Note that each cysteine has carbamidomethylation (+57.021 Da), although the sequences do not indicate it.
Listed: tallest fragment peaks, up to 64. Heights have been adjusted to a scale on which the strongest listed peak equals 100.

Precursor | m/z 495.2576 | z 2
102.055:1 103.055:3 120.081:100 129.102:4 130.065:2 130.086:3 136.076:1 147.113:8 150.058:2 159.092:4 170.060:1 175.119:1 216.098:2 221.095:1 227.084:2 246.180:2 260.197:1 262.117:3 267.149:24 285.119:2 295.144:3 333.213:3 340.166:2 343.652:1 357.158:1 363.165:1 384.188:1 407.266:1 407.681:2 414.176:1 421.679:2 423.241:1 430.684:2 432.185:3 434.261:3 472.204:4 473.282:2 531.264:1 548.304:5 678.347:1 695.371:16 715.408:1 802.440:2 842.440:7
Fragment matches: 147.11 is y(1) | 246.18 is y(2) | 333.21 is y(3) | 434.26 is y(4) | 548.30 is y(5) | 695.37 is y(6) | 842.44 is y(7) | 295.14 is b(2) | 129.10 is y(1)-18 | 130.09 is y(1)-17 | 678.35 is y(6)-17 | 267.15 is a(2) | 216.10 is internal NT | 262.12 is internal FN | 363.17 is internal FNT | 120.08 is immonium F
Best hit: FFFNTSVK, 0.99
Modifications: none; Elemental formula: C49H68N10O12; Monoisotopic mass: 988.5018 Da; Precursor error: -1.2 ppm; Matched intensity: 78%; Cleavages seen: 7 of 7; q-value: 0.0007; Order not fixed by the main ion series: none

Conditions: Proteins were subjected to digestion with trypsin. MS/MS on Q Exactive HF, fragmentation by HCD.